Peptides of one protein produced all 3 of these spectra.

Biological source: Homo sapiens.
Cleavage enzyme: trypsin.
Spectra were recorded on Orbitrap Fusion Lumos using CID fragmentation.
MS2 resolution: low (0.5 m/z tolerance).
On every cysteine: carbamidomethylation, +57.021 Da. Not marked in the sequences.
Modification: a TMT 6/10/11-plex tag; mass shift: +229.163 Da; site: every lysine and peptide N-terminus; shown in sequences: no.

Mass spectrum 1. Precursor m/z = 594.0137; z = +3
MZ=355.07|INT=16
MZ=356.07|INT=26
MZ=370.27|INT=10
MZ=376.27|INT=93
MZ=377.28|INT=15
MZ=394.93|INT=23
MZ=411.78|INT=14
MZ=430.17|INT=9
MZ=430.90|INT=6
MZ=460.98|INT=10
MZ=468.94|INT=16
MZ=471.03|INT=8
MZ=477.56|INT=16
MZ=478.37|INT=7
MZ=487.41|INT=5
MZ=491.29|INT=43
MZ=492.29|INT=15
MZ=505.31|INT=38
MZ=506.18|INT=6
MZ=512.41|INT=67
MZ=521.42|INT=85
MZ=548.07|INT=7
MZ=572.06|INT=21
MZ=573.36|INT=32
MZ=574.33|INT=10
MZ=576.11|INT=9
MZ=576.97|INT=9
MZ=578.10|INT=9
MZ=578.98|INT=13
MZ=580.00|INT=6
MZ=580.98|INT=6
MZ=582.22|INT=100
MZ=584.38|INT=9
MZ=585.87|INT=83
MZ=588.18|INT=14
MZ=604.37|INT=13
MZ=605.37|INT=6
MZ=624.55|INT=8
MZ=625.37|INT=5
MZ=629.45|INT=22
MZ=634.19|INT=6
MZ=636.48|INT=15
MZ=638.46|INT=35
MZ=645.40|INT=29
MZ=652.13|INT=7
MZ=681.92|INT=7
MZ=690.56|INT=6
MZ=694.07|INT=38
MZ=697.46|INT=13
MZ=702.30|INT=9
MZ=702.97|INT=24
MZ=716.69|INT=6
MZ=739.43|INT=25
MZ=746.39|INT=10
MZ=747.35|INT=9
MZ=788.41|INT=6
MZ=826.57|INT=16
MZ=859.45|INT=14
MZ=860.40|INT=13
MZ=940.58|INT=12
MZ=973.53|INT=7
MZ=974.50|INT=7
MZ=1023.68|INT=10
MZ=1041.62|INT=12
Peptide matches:
1. QILLENTFSEK	almost certain, 99%
Peak identities:
370.27  y4(2+)
376.27  y1
377.28  y1 iso1
471.03  b6(2+)
487.41  y2-H2O
505.31  y2
506.18  y2 iso1
512.41  b7-H2O(2+)
521.42  b7(2+)
584.38  b3
585.87  b8-H2O(2+)
588.18  prec-H2O(3+)
629.45  b9-H2O(2+)
638.46  b9(2+)
694.07  b10-H2O(2+)
697.46  b4
702.97  b10(2+) or y10-H2O(2+)
739.43  y4
826.57  b5
940.58  b6
1041.62  b7

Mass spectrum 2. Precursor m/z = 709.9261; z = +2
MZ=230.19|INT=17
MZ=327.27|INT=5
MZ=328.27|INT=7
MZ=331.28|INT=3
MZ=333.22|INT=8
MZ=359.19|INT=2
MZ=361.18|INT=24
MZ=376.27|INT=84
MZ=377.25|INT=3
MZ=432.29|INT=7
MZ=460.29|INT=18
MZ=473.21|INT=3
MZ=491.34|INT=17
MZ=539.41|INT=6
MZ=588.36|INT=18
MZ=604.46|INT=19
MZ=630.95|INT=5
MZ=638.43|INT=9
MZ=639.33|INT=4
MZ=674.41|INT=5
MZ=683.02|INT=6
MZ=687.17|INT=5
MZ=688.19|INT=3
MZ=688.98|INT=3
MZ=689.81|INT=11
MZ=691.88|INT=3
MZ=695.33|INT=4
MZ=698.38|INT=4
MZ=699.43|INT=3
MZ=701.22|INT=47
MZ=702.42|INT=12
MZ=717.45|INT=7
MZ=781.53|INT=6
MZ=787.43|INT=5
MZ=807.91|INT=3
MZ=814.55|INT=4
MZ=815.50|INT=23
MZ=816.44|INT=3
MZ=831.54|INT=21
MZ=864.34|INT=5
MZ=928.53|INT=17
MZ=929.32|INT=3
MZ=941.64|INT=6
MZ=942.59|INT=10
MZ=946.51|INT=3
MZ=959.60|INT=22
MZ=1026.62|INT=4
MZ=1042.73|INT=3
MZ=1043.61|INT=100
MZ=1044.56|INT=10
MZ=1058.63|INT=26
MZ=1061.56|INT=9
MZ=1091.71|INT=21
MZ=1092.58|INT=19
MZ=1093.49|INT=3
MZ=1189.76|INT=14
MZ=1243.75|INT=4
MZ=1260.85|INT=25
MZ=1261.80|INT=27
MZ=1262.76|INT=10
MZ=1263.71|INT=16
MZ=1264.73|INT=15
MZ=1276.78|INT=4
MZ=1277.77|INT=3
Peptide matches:
1. MVQNLLDK	almost certain, 99%
Peak identities:
333.22  a1
361.18  b1
376.27  y1
377.25  y1 iso1
432.29  a2
460.29  b2
491.34  y2
588.36  b3
604.46  y3
674.41  a4
701.22  prec-H2O(2+)
702.42  b4
717.45  y4
814.55  y5-NH3
815.50  b5
816.44  b5 iso1
831.54  y5
928.53  b6
941.64  y6-H2O
942.59  y6-NH3
959.60  y6
1026.62  b7-NH3
1043.61  b7
1044.56  b7 iso1
1058.63  y7

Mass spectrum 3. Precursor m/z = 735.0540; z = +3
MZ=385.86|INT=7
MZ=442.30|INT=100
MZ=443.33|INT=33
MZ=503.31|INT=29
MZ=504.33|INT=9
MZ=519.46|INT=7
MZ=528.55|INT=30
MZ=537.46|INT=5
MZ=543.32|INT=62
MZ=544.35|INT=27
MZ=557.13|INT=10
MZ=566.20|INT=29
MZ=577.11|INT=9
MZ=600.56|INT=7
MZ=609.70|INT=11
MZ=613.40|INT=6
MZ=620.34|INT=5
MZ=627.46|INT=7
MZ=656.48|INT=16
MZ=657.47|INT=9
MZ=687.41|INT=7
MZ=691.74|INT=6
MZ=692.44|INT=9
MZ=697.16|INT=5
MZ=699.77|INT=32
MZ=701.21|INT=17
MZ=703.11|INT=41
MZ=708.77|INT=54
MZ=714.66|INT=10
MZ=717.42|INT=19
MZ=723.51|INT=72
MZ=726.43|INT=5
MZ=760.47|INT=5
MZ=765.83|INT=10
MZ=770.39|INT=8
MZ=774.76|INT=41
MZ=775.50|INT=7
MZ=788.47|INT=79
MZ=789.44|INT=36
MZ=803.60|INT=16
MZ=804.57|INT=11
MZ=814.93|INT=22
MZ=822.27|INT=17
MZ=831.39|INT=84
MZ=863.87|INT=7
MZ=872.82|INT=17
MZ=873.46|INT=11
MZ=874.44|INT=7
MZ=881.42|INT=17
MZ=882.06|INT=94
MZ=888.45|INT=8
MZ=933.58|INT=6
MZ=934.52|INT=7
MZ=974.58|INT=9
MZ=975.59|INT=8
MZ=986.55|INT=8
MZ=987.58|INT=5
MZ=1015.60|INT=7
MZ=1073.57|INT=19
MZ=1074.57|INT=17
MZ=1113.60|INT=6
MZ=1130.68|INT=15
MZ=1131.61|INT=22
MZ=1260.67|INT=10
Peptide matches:
1. DSAPSTPTSPTEFLTPGLR	almost certain, 99%
Peak identities:
442.30  y4
443.33  y4 iso1
503.31  b3
504.33  b3 iso1
528.55  b9-H2O(2+)
537.46  b9(2+)
543.32  y5
544.35  y5 iso1
566.20  y10(2+)
609.70  y11(2+)
627.46  b11-H2O(2+)
656.48  y6
687.41  b5
701.21  b12(2+)
708.77  y13(2+)
760.47  a6
770.39  b6-H2O
774.76  b13(2+)
788.47  b6
789.44  b6 iso1
803.60  y7
804.57  y7 iso1
831.39  b14(2+)
881.42  b15(2+)
986.55  b8
987.58  b8 iso1
1073.57  b9
1113.60  y10-NH3
1130.68  y10

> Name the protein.
Sacsin (SACS, Q9NZJ4).